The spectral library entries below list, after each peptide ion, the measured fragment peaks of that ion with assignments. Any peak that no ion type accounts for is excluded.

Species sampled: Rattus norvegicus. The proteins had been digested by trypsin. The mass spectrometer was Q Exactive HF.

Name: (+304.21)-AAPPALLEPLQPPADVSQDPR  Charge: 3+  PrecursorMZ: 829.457
- [141.102:37] "internal AP-28"
- [169.097:57] "internal AP"
- [175.119:127] "y1"
- [183.149:194] "internal PL-28"
- [211.144:139] "internal PL"
- [243.134:55] "internal LE"
- [266.150:38] "internal APP"
- [305.215:86] "intact tag"
- [339.203:260] "internal PLQ"
- [348.257:54] "a1"
- [376.252:123] "b1"
- [379.234:40] "internal PPAL"
- [381.177:42] "internal PPAD"
- [447.289:408] "b2"
- [621.361:142] "internal PPALLE"
- [641.395:108] "b4"
- [701.358:96] "y6"
- [712.432:774] "b5"
- [825.516:626] "b6"
- [938.600:205] "b7"
- [984.474:168] "y9"
- [1067.645:421] "b8"
- [1081.528:999] "y10"
- [1192.557:72] "y11-17"
- [1209.586:40] "y11"
- [1402.706:38] "y13-17"
- [1419.724:191] "y13"
How sure: 0.99

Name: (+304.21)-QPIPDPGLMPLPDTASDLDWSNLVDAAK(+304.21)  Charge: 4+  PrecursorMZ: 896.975
- [155.082:66] "internal PG"
- [159.092:144] "immonium W"
- [183.149:115] "internal PI-28"
- [211.144:49] "internal PI"
- [213.087:82] "internal PD"
- [268.166:93] "internal PGL"
- [305.215:52] "intact tag"
- [314.136:48] "internal PDT"
- [367.161:251] "internal PDPG"
- [385.172:33] "internal PDTA"
- [433.273:314] "b1"
- [451.320:423] "y1"
- [480.245:119] "internal PDPGL"
- [522.357:319] "y2"
- [530.326:37] "b2"
- [587.231:72] "internal PDTASD"
- [593.394:248] "y3"
- [611.286:57] "internal PDPGLM"
- [615.415:172] "a3"
- [643.410:999] "b3"
- [708.422:541] "y4"
- [807.490:323] "y5"
- [855.490:427] "b5"
- [920.575:61] "y6"
- [1009.565:386] "b7"
- [1034.619:58] "y7"
- [1094.654:44] "a8"
- [1122.649:408] "b8"
- [1253.689:273] "b9"
- [1307.728:60] "y9"
- [1463.828:44] "b11"
- [2122.063:50] "y17"
How sure: 0.99

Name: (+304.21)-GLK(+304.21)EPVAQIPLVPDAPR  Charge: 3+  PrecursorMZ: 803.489
- [175.119:110] "y1"
- [211.144:51] "internal IP"
- [255.146:60] "y2-17"
- [272.172:51] "y2"
- [305.215:95] "intact tag"
- [343.209:370] "y3"
- [475.320:40] "b2"
- [538.263:57] "y5-17"
- [555.289:232] "y5"
- [654.358:49] "y6"
- [864.495:999] "y8"
- [907.622:64] "b3"
- [977.580:52] "y9"
- [1008.669:47] "a4"
- [1036.666:335] "b4"
- [1105.639:120] "y10"
- [1133.718:71] "b5"
- [1176.675:226] "y11"
- [1204.793:126] "a6"
- [1232.788:287] "b6"
- [1303.825:324] "b7"
- [1403.889:161] "a8"
- [1431.884:798] "b8"
- [1501.842:58] "y14"
- [1516.973:67] "a9"
- [1544.968:349] "b9"
How sure: 0.99

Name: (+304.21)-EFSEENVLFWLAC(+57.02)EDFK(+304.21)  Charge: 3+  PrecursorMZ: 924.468
- [120.081:121] "immonium F"
- [159.092:262] "immonium W"
- [226.082:33] "internal EN-18"
- [232.075:22] "internal AC(+57.02)"
- [244.093:62] "internal EN"
- [272.176:44] "internal WL-28"
- [290.080:20] "internal C(+57.02)E"
- [300.171:36] "internal WL"
- [305.214:34] "intact tag"
- [306.160:35] "internal FW-28"
- [334.155:78] "internal FW"
- [371.208:20] "internal WLA"
- [373.135:17] "internal EEN"
- [405.107:32] "internal C(+57.02)ED"
- [434.257:54] "b1"
- [447.239:34] "internal LFW"
- [451.320:249] "y1"
- [581.325:85] "b2"
- [598.388:262] "y2"
- [650.348:27] "b3-18"
- [668.358:108] "b3"
- [713.416:235] "y3"
- [779.390:65] "b4-18"
- [797.400:275] "b4"
- [824.447:33] "y4-18"
- [842.458:184] "y4"
- [898.448:16] "a5"
- [908.432:26] "b5-18"
- [926.442:395] "b5"
- [984.478:26] "y5-18"
- [985.466:19] "y5-17"
- [1002.488:307] "y5"
- [1012.490:39] "a6"
- [1022.473:66] "b6-18"
- [1040.485:929] "b6"
- [1055.516:28] "y6-18"
- [1073.526:372] "y6"
- [1111.559:113] "a7"
- [1121.537:25] "b7-18"
- [1122.529:45] "b7-17"
- [1139.554:999] "b7"
- [1186.609:135] "y7"
- [1234.617:27] "b8-18"
- [1252.639:486] "b8"
- [1354.681:18] "y8-18"
- [1371.713:18] "a9"
- [1372.693:81] "y8"
- [1399.707:264] "b9"
- [1519.758:33] "y9"
- [1585.786:181] "b10"
- [1698.867:24] "b11"
How sure: 0.99

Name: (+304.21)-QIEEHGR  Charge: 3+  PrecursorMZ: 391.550
- [110.071:300] "immonium H"
- [175.119:222] "y1"
- [185.103:203] "y3^2"
- [232.140:304] "y2"
- [240.619:111] "y4-18^2"
- [267.109:54] "internal EH"
- [305.140:47] "y5-18^2"
- [305.215:190] "intact tag"
- [352.172:71] "y3-17"
- [369.199:296] "y3"
- [405.279:123] "a1"
- [433.273:999] "b1"
- [480.233:88] "y4-18"
- [498.242:384] "y4"
- [518.361:42] "a2"
- [546.356:235] "b2"
- [609.272:199] "y5-18"
- [627.284:368] "y5"
- [675.399:78] "b3"
- [740.369:147] "y6"
How sure: 0.99